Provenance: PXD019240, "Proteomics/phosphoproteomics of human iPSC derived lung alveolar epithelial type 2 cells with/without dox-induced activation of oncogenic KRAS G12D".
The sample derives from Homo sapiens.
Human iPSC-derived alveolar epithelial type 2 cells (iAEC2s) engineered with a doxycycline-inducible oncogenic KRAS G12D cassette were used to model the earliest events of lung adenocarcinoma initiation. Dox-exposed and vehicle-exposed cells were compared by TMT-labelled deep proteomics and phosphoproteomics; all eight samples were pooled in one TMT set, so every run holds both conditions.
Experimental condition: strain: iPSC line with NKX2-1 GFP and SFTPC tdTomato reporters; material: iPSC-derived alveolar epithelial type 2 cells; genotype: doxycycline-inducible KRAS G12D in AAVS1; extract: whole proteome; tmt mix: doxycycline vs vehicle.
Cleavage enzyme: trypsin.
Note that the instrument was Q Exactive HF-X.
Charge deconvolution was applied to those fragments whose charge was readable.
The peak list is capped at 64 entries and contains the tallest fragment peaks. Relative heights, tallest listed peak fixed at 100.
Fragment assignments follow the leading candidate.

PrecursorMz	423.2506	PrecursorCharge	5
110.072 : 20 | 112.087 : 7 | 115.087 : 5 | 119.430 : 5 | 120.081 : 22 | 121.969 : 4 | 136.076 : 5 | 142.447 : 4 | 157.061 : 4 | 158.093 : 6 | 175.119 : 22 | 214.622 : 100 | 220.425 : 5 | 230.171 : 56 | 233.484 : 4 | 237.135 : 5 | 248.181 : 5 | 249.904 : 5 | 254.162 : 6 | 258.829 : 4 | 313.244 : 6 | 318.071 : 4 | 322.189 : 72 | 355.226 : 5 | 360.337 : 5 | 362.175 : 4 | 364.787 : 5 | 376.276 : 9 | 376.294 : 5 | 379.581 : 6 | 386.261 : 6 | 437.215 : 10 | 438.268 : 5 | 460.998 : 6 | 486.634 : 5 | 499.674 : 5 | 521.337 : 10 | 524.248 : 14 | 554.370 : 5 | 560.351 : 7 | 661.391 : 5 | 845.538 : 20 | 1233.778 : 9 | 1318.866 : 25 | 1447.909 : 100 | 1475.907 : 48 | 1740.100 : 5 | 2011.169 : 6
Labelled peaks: y1 (175.119), y2 (322.189), y3 (437.215), y4 (524.248), b2 (254.162), b9+++ (379.581), b10 (1233.778), b12 (1475.907), y1-NH3 (158.093), b2-NH3 (237.135), b9-NH3++ (560.351), a12 (1447.909), imm. R-NH3 (112.087), imm. F (120.081), tag ion (230.171)
Likeliest peptide: RPIK[TMT6plex]GAAGRPLELSDFR (99%)
PTMs: a TMT 6/10/11-plex tag on K4; Chemical formula: C91[13C]4H159N28[15N]O25; Mass error: -0.0 ppm; Intensity explained: 55%; Bonds covered: 8 of 16; Protein: Lamina-associated polypeptide 2, isoforms beta/gamma (TMPO, P42167); Location: 365-381; Protein's organism: Homo sapiens; Observed mass: 2111.217 Da